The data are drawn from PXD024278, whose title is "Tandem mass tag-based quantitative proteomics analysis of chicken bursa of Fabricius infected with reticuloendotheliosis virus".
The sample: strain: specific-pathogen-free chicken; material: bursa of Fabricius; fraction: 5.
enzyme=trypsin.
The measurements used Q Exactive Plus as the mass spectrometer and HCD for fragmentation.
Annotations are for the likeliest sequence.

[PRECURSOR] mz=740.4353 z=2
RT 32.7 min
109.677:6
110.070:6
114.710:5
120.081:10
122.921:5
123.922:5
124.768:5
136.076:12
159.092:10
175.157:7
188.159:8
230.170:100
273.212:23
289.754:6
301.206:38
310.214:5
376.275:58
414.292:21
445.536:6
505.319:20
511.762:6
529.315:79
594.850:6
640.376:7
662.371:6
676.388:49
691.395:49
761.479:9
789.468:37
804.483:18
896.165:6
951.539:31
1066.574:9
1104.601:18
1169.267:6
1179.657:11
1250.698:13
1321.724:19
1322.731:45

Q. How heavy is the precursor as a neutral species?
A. Take the m/z, subtract 1.00728, multiply what remains by 2, and you get 1478.856 Da.

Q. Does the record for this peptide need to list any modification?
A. Yes, modified as follows: a TMT 6/10/11-plex tag on the N-terminus and a TMT 6/10/11-plex tag on K8.

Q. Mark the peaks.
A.
ion	m/z
y1+	376.275
y2+	505.319
y3+	691.395
y4+	804.483
y5+	951.539
y6+	1066.574
y7+	1179.657
b1+	301.206
b2+	414.292
b3+	529.315
b4+	676.388
b5+	789.468
b7+	1104.601
a1+	273.212
a5+	761.479
imm. F	120.081
imm. W	159.092
tag ion	230.170

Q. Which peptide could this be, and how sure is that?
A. (+229.16)-ALDFIWEK(+229.16) (prob. 99%)

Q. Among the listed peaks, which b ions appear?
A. b1, b2, b3, b4, b5 and b7.

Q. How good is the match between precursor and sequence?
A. Calculated m/z 740.4342 implies an error of +1.5 ppm.

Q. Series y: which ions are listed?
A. y1, y2, y3, y4, y5, y6 and y7.

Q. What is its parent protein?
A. alpha-1,2-Mannosidase (EDEM3, A0A8V0YJ07), residues 256 to 263.